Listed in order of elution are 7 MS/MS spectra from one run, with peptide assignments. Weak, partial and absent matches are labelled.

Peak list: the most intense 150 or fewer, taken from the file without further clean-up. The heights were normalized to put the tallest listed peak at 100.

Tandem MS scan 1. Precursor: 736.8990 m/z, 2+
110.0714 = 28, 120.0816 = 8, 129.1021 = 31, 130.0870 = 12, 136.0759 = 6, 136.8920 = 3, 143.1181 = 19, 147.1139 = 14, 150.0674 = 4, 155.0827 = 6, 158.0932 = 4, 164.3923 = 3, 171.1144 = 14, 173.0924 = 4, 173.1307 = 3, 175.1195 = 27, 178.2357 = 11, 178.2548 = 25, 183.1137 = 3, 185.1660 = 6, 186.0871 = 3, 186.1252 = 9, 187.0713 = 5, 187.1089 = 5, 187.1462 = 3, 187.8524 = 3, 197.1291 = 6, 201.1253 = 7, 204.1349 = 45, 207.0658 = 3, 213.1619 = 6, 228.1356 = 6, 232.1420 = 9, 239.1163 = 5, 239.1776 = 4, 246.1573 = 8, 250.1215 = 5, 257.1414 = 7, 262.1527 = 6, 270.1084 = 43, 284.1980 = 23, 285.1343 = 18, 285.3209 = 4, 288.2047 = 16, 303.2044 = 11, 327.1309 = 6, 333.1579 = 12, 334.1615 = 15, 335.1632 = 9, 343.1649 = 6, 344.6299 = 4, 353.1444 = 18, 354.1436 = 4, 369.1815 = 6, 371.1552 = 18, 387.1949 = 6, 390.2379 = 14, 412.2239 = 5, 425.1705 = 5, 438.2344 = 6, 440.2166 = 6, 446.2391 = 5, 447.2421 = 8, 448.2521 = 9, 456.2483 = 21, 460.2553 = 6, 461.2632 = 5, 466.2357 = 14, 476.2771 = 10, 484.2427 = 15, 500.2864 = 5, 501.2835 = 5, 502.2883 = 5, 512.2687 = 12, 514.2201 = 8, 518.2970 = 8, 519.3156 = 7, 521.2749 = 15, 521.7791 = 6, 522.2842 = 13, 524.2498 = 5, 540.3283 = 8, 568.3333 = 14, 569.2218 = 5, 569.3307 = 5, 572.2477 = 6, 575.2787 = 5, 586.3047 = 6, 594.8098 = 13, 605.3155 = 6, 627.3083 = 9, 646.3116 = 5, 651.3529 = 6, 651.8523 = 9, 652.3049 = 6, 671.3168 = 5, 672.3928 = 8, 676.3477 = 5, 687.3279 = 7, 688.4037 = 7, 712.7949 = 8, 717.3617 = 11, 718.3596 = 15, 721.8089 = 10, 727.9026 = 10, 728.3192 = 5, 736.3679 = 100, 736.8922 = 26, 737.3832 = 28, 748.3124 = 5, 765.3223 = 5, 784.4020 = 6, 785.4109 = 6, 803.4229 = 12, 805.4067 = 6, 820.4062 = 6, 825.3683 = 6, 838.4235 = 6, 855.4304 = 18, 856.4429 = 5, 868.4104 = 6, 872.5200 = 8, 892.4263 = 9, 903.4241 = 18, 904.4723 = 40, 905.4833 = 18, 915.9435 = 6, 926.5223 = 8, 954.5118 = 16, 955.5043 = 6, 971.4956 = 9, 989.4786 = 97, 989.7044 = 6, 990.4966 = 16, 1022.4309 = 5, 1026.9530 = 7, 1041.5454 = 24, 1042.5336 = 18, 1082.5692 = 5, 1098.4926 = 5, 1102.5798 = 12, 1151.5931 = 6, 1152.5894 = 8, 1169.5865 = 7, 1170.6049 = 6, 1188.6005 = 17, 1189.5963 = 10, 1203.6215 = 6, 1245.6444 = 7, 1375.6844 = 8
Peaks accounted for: y1 +K at 147.1139; y2 +G at 204.1349; y3 +V at 303.2044; y4 +S at 390.2379; y5 +Q at 518.2970; y7 +AV at 688.4037; y8 +D at 803.4229; y9 +T at 904.4723; y10 +H at 1041.5454; y10++ at 521.2749; y11 +F at 1188.6005; y11++ at 594.8098; y12++ +I at 651.3529; b2 +GI at 171.1144; b3 +I at 284.1980; b5 +FH at 568.3333; b7 +TD at 784.4020; b8 +A at 855.4304; b9 +V at 954.5118; b10 +Q at 1082.5692; b11 +S at 1169.5865; y1-H2O at 129.1021; y1-NH3 at 130.0870; y2-H2O at 186.1252; y2-NH3 at 187.1089; y5-H2O at 500.2864; y8-H2O at 785.4109; y10-H2O++ at 512.2687; y11-H2O at 1170.6049; y11-NH3++ at 586.3047; b11-H2O at 1151.5931; b11-NH3 at 1152.5894; a2 at 143.1181; a9 at 926.5223; parent-NH3++ at 727.9026; HTD internal at 354.1436; imm(H) at 110.0714; imm(F) at 120.0816; y10++ M+1 at 521.7791; y12++ M+1 at 651.8523; y9 M+1 at 905.4833; y11 M+1 at 1189.5963
First choice: GIIFHTDAVQSVGK at M+1 (0.99)
Mods: none; Order not fixed by the main ion series: G1-I2

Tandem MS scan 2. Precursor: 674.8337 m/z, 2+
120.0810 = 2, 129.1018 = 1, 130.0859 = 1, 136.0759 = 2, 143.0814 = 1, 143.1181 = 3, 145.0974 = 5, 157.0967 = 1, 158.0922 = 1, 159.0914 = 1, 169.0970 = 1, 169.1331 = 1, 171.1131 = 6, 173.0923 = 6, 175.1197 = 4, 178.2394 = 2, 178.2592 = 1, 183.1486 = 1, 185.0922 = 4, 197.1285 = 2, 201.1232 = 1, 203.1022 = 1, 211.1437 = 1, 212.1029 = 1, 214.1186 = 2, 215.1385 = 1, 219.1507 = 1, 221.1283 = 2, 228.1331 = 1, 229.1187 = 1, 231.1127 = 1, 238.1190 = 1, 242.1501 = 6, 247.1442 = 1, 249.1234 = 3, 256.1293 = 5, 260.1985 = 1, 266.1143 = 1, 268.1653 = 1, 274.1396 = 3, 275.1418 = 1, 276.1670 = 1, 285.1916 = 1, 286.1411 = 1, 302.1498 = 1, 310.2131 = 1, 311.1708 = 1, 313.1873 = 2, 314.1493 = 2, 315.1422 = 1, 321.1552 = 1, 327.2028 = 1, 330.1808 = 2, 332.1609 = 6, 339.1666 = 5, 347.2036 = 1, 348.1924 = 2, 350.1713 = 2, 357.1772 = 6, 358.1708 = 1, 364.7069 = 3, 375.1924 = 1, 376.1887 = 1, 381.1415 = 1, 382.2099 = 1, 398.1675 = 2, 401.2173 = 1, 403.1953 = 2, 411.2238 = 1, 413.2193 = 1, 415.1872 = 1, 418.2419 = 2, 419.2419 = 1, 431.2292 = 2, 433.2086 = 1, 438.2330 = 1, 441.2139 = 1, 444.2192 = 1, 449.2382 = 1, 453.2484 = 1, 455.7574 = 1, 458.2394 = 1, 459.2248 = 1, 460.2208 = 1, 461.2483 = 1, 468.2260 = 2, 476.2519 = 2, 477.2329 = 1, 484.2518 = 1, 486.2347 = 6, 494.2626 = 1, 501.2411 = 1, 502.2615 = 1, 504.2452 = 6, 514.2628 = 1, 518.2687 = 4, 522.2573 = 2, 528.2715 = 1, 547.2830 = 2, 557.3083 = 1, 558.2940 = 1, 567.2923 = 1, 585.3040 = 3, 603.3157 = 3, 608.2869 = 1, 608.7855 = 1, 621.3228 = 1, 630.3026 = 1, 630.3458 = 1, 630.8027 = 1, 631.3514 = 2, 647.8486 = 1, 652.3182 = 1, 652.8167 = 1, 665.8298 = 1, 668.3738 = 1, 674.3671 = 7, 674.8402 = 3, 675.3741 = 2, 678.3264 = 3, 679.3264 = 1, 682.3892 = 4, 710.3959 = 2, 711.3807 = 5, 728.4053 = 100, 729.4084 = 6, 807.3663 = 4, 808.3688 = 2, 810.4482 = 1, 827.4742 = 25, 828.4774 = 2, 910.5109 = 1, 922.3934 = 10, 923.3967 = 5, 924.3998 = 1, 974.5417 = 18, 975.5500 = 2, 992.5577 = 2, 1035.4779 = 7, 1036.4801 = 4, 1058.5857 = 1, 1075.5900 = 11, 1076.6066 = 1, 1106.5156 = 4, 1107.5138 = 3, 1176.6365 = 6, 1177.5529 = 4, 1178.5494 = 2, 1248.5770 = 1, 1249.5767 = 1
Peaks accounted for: y1 +R at 175.1197; y3 +TA at 347.2036; y4 +A at 418.2419; y5 +E at 547.2830; y6 +M at 678.3264; y7 +E at 807.3663; y8 +D at 922.3934; y9 +L at 1035.4779; y10 +A at 1106.5156; y11 +A at 1177.5529; b2 +VA at 171.1131; b3 +A at 242.1501; b4 +A at 313.1873; y1-NH3 at 158.0922; y3-NH3 at 330.1808; y4-NH3 at 401.2173; a2 at 143.1181; a4 at 285.1916; y4 M+1 at 419.2419; y6 M+1 at 679.3264; y7 M+1 at 808.3688; y8 M+1 at 923.3967; y8 M+2 at 924.3998; y9 M+1 at 1036.4801; y10 M+1 at 1107.5138; y11 M+1 at 1178.5494
First choice: VAAALDEMEATAR at M+1 (0.99)
Mods: none; Order not fixed by the main ion series: V1-A2, T11-A12

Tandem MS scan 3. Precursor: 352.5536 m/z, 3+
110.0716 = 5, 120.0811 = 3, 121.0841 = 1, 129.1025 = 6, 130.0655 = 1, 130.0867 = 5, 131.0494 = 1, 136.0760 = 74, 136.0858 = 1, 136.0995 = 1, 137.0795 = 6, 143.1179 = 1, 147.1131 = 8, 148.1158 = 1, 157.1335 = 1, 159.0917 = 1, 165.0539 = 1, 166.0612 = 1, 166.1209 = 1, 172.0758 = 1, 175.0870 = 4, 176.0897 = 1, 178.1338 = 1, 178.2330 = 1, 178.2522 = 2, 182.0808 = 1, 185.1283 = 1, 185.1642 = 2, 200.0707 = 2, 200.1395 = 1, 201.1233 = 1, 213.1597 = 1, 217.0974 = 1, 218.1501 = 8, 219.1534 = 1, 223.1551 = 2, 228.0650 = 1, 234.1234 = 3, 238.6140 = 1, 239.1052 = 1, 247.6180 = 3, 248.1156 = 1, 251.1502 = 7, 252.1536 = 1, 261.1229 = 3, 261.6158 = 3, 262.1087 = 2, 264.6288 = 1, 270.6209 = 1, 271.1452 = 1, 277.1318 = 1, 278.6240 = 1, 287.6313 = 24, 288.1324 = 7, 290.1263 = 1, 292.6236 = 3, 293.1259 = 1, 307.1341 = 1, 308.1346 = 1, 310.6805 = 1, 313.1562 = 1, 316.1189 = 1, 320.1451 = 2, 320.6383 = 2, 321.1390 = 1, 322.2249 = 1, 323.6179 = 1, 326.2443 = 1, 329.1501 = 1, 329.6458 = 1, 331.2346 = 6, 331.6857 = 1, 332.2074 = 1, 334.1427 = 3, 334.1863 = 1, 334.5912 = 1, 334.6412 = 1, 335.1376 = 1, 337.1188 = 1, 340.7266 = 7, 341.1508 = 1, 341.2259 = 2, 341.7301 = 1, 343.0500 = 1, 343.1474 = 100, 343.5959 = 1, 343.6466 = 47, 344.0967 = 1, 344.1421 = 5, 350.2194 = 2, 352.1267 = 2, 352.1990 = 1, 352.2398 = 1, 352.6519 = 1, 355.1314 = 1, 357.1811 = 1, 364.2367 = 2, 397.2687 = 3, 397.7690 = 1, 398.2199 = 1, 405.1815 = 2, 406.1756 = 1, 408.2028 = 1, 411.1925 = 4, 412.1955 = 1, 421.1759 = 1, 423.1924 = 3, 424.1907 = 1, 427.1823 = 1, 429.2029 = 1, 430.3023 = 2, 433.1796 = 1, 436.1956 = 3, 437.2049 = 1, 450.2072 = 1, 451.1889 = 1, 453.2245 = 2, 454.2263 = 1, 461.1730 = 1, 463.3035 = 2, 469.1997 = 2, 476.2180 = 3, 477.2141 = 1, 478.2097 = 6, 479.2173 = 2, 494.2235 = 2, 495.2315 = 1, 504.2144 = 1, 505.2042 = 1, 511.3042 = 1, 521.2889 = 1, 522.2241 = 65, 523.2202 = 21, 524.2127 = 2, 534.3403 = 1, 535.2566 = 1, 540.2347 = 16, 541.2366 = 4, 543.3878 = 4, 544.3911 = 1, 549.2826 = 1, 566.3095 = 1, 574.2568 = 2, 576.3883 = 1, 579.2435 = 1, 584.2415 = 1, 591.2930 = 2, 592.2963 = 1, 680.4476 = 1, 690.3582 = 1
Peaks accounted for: y1 +K at 147.1131; y2 +A at 218.1501; y3 +L at 331.2346; y3++ at 166.1209; y4 +V at 430.3023; y5 +L at 543.3878; y6 +H at 680.4476; y6++ at 340.7266; y7++ +L at 397.2687; y1-H2O at 129.1025; y1-NH3 at 130.0867; y2-H2O at 200.1395; y2-NH3 at 201.1233; a2 at 234.1234; imm(H) at 110.0716; imm(F) at 120.0811; imm(F) M+1 at 121.0841; y1 M+1 at 148.1158; y2 M+1 at 219.1534; y6++ M+1 at 341.2259; y6++ M+2 at 341.7301; y7++ M+1 at 397.7690; y5 M+1 at 544.3911
First choice: NFLHLVLAK at M+1 (0.90)
Mods: none; Order not fixed by the main ion series: N1-F2

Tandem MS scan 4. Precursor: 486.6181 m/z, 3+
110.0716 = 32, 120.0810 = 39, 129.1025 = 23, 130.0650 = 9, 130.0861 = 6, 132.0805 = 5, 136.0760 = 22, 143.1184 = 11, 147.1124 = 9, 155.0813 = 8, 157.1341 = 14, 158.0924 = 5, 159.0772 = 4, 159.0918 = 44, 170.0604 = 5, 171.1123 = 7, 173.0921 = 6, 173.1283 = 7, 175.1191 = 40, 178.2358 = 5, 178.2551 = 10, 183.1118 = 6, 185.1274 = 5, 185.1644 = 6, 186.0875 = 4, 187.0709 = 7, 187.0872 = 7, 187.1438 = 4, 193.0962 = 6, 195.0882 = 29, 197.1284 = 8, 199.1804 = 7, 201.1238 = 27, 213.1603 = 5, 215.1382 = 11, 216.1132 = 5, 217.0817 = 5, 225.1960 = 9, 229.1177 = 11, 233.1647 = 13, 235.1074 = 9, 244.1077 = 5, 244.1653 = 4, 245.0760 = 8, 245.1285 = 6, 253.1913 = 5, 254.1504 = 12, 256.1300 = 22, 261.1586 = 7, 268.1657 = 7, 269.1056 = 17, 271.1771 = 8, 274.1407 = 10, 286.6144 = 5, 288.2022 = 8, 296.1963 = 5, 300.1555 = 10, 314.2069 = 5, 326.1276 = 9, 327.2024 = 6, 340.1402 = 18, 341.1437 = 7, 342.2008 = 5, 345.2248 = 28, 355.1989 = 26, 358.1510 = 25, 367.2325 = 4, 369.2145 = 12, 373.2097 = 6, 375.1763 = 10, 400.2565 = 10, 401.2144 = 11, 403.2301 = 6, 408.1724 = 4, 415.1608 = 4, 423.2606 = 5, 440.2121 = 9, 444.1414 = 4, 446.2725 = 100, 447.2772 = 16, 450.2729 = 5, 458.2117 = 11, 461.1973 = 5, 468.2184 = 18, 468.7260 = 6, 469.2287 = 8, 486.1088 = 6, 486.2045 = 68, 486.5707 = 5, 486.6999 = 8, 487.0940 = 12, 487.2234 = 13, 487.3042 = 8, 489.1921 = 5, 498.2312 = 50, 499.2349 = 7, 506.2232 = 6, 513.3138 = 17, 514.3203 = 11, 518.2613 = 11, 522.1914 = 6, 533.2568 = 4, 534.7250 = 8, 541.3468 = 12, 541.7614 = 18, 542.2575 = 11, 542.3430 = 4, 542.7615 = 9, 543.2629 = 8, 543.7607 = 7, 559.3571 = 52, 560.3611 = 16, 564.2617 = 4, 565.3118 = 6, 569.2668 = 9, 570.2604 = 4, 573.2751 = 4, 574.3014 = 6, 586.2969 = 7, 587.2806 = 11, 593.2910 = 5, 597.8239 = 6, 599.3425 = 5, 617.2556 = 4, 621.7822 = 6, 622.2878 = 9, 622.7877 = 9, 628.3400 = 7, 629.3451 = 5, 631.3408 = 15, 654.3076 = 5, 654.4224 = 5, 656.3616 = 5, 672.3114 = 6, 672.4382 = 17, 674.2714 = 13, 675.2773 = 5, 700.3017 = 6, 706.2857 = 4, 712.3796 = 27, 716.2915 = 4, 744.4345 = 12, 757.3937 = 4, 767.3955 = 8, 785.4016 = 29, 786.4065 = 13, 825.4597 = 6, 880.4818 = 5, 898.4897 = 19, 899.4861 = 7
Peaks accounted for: y1 +R at 175.1191; y2 +L at 288.2022; y3 +G at 345.2248; y4 +T at 446.2725; y5 +L at 559.3571; y6 +L at 672.4382; b5 at 599.3425; b6 +G at 656.3616; b7 +E at 785.4016; b8 +L at 898.4897; y1-NH3 at 158.0924; y2-NH3 at 271.1771; y5-H2O at 541.3468; b4-NH3 at 469.2287; b7-H2O at 767.3955; b8-H2O at 880.4818; ELG internal at 300.1555; y4 M+1 at 447.2772; y5 M+1 at 560.3611; b7 M+1 at 786.4065; b8 M+1 at 899.4861
First choice: LKDELGELLTGLR at M+1 (0.98)
Mods: none; Order not fixed by the main ion series: L1-L5

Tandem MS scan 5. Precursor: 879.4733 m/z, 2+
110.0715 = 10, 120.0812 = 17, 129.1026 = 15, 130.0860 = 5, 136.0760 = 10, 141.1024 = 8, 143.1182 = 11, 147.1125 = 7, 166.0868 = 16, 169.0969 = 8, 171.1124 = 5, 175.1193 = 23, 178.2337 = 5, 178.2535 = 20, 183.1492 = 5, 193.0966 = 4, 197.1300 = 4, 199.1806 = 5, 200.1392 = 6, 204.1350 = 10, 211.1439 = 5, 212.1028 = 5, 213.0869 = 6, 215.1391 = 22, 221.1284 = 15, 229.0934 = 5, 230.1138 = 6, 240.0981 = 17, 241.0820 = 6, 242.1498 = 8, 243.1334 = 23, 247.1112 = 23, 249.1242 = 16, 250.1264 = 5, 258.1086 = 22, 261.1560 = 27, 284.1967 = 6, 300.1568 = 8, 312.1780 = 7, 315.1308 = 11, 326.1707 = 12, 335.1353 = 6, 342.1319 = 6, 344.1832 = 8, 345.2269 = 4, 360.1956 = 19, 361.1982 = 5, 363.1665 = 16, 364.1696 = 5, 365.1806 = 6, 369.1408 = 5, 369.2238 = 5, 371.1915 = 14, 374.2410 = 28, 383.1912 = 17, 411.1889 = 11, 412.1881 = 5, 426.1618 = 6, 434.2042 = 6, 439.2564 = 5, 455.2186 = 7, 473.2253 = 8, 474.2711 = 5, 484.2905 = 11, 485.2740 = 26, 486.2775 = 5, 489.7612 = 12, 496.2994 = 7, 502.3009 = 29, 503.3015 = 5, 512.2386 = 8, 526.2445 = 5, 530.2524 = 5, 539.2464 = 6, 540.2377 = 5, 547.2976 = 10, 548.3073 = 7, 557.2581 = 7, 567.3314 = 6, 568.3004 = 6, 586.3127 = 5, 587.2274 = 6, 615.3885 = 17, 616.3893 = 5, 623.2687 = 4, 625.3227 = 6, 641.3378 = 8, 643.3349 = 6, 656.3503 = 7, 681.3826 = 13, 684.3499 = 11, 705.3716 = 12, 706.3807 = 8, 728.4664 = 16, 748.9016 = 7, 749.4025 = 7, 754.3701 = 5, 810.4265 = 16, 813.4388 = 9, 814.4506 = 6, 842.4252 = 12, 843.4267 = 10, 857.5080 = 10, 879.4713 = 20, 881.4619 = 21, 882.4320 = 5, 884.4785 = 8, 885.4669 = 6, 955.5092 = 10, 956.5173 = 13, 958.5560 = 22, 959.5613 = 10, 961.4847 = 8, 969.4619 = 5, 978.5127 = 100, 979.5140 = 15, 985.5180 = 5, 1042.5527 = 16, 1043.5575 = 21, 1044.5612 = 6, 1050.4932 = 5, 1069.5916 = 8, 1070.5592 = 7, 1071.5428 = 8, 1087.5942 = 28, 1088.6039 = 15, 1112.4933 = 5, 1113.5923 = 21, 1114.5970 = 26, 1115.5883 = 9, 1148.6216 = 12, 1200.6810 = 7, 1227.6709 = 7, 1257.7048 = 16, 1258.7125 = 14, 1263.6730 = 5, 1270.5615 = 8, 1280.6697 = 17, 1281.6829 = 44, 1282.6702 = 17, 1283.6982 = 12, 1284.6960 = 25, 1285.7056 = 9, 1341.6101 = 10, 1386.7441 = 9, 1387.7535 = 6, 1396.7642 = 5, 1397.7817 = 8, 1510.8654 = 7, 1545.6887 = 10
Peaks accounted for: y1 +K at 147.1125; y2 +G at 204.1350; y3 +G at 261.1560; y4 +L at 374.2410; y5 +Q at 502.3009; y6 +I at 615.3885; y7 +L at 728.4664; y8 +E at 857.5080; y9 +T at 958.5560; y10 +E at 1087.5942; y11 +I at 1200.6810; y12 +G at 1257.7048; y13 +E at 1386.7441; b2 +LE at 243.1334; b3 +Q at 371.1915; b5 +EG at 557.2581; y1-H2O at 129.1026; y1-NH3 at 130.0860; y5-NH3 at 485.2740; y10-H2O at 1069.5916; y10-NH3 at 1070.5592; y14-H2O++ at 748.9016; y14-NH3++ at 749.4025; b5-H2O at 539.2464; a2 at 215.1391; EGI internal at 300.1568; QEG internal at 315.1308; IET-H2O internal at 326.1707; IET internal at 344.1832; IETE internal at 473.2253; y5-NH3 M+1 at 486.2775; y5 M+1 at 503.3015; y6 M+1 at 616.3893; y9 M+1 at 959.5613; y10 M+1 at 1088.6039; y12 M+1 at 1258.7125; y13 M+1 at 1387.7535
First choice: LEQEGIETELIQLGGK at M+1 (0.99)
Mods: none; Organism: Moorella thermoacetica; Order not fixed by the main ion series: L1-E2

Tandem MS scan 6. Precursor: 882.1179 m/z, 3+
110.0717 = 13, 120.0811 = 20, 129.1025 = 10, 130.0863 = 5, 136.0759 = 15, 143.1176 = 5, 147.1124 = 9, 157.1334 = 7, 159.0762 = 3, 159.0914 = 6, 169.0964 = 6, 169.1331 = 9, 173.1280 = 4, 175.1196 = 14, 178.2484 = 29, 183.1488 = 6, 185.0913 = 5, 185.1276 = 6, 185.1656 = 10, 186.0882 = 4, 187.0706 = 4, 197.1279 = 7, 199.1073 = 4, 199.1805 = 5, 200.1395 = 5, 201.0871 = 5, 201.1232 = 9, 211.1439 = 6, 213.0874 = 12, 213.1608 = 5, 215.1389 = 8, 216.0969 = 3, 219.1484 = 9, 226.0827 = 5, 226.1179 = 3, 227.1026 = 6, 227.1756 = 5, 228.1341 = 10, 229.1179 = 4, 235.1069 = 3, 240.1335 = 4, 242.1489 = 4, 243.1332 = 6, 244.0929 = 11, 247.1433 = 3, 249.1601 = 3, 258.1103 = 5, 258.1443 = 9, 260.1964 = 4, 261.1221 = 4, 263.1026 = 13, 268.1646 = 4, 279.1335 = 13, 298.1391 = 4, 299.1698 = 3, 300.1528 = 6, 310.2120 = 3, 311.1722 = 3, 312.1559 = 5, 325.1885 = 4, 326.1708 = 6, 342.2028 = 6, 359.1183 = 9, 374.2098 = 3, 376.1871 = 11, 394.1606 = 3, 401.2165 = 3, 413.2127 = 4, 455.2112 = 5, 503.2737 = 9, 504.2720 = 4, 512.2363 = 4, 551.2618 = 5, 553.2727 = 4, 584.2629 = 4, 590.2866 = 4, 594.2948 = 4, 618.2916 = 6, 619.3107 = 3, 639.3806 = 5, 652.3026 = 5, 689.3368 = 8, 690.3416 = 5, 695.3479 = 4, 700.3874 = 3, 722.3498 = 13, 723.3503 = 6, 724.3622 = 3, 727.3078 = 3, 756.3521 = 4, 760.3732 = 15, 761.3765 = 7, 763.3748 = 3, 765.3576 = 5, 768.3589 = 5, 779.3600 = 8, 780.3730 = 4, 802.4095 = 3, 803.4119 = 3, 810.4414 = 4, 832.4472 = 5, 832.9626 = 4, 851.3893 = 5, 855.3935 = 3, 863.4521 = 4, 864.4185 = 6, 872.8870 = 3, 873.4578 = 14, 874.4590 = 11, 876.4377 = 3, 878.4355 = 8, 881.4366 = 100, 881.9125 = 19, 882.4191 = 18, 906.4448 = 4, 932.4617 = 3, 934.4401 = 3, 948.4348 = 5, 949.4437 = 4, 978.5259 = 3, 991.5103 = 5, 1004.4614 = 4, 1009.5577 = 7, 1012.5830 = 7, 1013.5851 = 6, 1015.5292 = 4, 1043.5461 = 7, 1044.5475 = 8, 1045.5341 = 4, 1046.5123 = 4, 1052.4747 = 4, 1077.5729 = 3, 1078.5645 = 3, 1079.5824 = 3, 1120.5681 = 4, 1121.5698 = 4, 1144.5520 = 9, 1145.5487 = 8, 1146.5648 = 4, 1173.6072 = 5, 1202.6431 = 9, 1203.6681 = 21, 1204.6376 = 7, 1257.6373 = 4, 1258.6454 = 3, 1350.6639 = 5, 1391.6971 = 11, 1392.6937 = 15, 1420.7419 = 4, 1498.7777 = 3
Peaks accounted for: y1 +R at 175.1196; y4 +AWA at 503.2737; y5 +D at 618.2916; y6 +A at 689.3368; y7 +A at 760.3732; y8 +L at 873.4578; y10 +GI at 1043.5461; b2 +VL at 213.1608; b5 +DEH at 594.2948; b6 +Q at 722.3498; b8 +PE at 948.4348; b10 +PV at 1144.5520; y19-H2O++ at 1015.5292; b16-NH3++ at 876.4377; b17-H2O++ at 932.4617; a2 at 185.1656; imm(H) at 110.0717; imm(W) at 159.0914; y4 M+1 at 504.2720; y6 M+1 at 690.3416; b6 M+1 at 723.3503; y7 M+1 at 761.3765; y8 M+1 at 874.4590; b8 M+1 at 949.4437; y10 M+1 at 1044.5475; b10 M+1 at 1145.5487
First choice: VLDEHQPEPVPDLEGILAADAWAR at M+3 (0.90)
Mods: none; Order not fixed by the main ion series: V1-L2, D3-H5, P7-E8, P9-V10, P11-E14, G15-I16, A21-A23

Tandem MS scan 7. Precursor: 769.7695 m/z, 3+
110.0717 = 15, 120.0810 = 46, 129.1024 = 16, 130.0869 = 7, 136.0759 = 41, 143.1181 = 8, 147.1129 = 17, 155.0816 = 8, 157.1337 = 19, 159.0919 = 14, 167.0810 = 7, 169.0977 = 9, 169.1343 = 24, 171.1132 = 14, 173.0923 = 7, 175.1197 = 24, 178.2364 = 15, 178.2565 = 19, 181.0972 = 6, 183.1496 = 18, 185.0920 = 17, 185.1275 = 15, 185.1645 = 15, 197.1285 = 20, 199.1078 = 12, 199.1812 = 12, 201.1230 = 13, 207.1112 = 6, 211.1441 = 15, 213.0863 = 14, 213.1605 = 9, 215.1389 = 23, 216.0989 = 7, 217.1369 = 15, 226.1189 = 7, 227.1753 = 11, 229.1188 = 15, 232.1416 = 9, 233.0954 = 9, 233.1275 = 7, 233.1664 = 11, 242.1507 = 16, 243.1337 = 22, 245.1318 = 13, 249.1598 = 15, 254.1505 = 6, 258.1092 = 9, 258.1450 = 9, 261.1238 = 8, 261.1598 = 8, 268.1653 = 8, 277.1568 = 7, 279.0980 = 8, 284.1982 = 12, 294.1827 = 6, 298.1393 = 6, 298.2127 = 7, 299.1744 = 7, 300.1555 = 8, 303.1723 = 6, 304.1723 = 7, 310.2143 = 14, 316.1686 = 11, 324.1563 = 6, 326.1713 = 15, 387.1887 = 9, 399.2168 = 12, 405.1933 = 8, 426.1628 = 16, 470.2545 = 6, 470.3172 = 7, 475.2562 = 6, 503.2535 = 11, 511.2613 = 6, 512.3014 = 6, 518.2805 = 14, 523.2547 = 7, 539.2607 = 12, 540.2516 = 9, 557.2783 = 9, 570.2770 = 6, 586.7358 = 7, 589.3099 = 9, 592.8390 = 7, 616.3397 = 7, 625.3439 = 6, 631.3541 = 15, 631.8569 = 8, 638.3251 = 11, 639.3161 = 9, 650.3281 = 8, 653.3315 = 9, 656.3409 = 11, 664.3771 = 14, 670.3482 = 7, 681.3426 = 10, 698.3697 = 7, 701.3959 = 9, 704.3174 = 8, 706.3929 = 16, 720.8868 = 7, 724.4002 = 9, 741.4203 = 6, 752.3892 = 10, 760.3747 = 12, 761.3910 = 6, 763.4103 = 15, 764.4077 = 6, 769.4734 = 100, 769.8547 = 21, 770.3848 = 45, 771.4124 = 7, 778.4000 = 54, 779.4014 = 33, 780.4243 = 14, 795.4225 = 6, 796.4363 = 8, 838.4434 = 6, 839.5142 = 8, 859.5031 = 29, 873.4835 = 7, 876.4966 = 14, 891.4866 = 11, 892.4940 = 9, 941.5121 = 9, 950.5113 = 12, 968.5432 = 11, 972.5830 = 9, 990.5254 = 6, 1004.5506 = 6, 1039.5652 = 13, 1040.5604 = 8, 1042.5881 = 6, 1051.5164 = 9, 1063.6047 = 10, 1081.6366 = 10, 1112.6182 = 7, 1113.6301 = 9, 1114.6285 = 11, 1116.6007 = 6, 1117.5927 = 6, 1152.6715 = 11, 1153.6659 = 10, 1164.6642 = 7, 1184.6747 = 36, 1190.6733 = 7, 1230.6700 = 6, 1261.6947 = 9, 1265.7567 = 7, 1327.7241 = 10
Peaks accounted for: y1 +R at 175.1197; y3 +HS at 399.2168; y4 +L at 512.3014; y7 +TLL at 839.5142; y8 +E at 968.5432; y9 +I at 1081.6366; y10 +A at 1152.6715; y11 +L at 1265.7567; y17+++ at 664.3771; b2 +IM at 245.1318; b3 +A at 316.1686; a2 at 217.1369; imm(H) at 110.0717; y10 M+1 at 1153.6659
First choice: IMAVLQQEQLAIETLLLHSR at M+1 (0.65); something else (0.35)

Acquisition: The sample material stems from Moorella thermoacetica ATCC 39073. Experimental condition: strain: ATCC 39073. Cleavage enzyme: trypsin. The instrument in this experiment was Orbitrap Fusion Lumos; ions were fragmented by HCD.